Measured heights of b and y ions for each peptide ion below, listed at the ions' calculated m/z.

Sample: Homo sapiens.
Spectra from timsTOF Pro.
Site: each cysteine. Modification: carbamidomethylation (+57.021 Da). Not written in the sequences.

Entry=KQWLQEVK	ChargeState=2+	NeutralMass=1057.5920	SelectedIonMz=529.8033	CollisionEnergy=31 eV
m/e height Annotation
930.504 611 y7
912.494 193 b7
813.425 217 b6
802.446 474 y6
684.383 356 b5
616.366 841 y5
556.324 999 b4
503.282 241 y4
443.240 546 b3
375.224 177 y3
257.161 276 b2
246.181 613 y2

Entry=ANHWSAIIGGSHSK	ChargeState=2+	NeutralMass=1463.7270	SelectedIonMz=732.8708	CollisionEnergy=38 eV
m/e height Annotation
1142.595 662 y11
1094.538 595 b11
956.516 359 y10
950.484 157 b9
893.463 511 b8
869.484 314 y9
798.447 286 y8
780.379 589 b7
685.363 517 y7
596.258 466 b5
572.279 460 y6
509.226 999 b4
371.204 477 y3
323.146 432 b3

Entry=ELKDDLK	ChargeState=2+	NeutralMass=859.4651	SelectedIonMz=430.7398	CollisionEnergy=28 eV
m/e height Annotation
731.430 289 y6
714.367 191 b6
618.346 514 y5
601.283 519 b5
490.251 999 y4
486.256 450 b4
375.224 573 y3
371.229 343 b3
260.197 407 y2

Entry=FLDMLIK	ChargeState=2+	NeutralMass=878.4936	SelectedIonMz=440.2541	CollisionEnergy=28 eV
m/e height Annotation
732.432 999 y6
619.348 865 y5
507.227 363 b4
504.321 445 y4
373.281 306 y3
261.160 449 b2
260.197 249 y2

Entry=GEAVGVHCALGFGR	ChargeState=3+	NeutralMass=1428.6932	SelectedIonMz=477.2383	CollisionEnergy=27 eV
m/e height Annotation
917.441 434 y8
780.382 555 y7
622.322 631 y12++
620.352 762 y6
586.803 490 y11++
549.314 636 y5
537.269 611 y10++
459.224 999 y8++
436.230 575 y4
379.209 227 y3

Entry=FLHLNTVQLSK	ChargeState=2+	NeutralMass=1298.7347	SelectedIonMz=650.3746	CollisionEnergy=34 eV
m/e height Annotation
1066.604 794 b9
1039.589 259 y9
953.520 678 b8
902.531 901 y8
825.462 678 b7
789.446 624 y7
726.393 98 b6
675.404 999 y6
625.346 651 b5
398.219 910 b3
347.229 446 y3

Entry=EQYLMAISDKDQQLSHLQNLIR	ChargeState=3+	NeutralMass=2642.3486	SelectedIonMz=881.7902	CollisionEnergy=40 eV
m/e height Annotation
1235.126 472 b21++
1193.631 427 y20++
1112.099 189 y19++
1093.648 222 y9
1055.557 999 y18++
1000.991 710 b17++
990.037 500 y17++
980.564 339 y8
954.518 394 y16++
897.977 583 y15++
854.460 289 y14++
849.417 183 b7
832.403 772 b14++
796.947 444 y13++
756.473 427 y6
736.333 283 b6
675.386 366 y11++
665.296 572 b5
643.389 416 y5
611.357 300 y10++
534.256 500 b4
515.330 583 y4
490.785 833 y8++
421.172 505 b3
401.287 416 y3